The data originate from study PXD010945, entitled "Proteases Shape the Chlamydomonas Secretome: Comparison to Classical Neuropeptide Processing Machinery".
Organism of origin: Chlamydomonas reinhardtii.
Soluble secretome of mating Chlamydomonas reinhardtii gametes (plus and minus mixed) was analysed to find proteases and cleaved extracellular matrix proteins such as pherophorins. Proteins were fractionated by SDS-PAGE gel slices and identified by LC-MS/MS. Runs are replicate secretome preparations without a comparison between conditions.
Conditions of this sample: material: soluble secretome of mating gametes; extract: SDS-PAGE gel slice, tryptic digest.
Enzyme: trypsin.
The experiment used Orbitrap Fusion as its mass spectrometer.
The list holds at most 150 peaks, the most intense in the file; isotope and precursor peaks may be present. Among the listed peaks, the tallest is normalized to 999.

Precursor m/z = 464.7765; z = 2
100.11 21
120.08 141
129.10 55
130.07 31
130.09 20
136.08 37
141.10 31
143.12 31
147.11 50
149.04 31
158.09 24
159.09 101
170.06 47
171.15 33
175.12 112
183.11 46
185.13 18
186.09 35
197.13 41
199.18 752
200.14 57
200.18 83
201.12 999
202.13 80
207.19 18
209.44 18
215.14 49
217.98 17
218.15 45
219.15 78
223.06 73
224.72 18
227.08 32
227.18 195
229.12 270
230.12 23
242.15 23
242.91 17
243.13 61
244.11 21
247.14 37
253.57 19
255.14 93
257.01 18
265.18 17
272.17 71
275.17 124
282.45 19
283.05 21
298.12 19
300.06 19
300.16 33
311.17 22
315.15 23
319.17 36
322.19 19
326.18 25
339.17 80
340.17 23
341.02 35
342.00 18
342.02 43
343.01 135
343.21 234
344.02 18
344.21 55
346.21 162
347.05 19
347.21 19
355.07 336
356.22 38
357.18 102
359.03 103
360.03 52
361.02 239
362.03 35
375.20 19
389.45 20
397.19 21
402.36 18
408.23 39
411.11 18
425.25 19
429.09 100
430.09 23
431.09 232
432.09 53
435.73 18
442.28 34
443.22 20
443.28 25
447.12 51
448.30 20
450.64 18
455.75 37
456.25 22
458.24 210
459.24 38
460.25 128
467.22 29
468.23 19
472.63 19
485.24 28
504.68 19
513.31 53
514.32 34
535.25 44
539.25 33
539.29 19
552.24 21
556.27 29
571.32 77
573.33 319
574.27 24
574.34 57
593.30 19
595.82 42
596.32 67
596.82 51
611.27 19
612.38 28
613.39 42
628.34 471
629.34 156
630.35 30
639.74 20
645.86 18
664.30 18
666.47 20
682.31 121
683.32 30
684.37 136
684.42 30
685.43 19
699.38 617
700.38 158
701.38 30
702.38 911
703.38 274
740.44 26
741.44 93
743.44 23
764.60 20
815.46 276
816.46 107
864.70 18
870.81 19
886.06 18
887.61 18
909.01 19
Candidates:
- LLELNAGAK (secure, 99%)
Mods: none
Chemical formula: C41H73N11O13
Monoisotopic mass: 927.5389 Da
Share of listed intensity explained: 44%
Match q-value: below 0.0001
From protein: Coatomer subunit alpha (CHLRE_13g565850v5, A0A2K3CZA0)
Species: Chlamydomonas reinhardtii
Peak assignments:
129.10 y1-H2O
130.09 y1-NH3
147.11 y1
158.09 int(NA-CO)
186.09 int(NA)
199.18 a2
200.14 y2-H2O
200.18 a2 isotope
201.12 y2-NH3
202.13 y2-NH3 isotope
215.14 int(LE-CO)
218.15 y2
227.18 b2
243.13 int(LE)
275.17 y3
339.17 int(ELN-H2O)
340.17 int(ELN-H2O) isotope
346.21 y4
347.21 y4 isotope
356.22 b3
357.18 int(ELN)
408.23 y8 2+
443.22 y5-NH3
460.25 y5
573.33 y6
574.34 y6 isotope
684.37 y7-H2O
702.38 y7
703.38 y7 isotope
815.46 y8
816.46 y8 isotope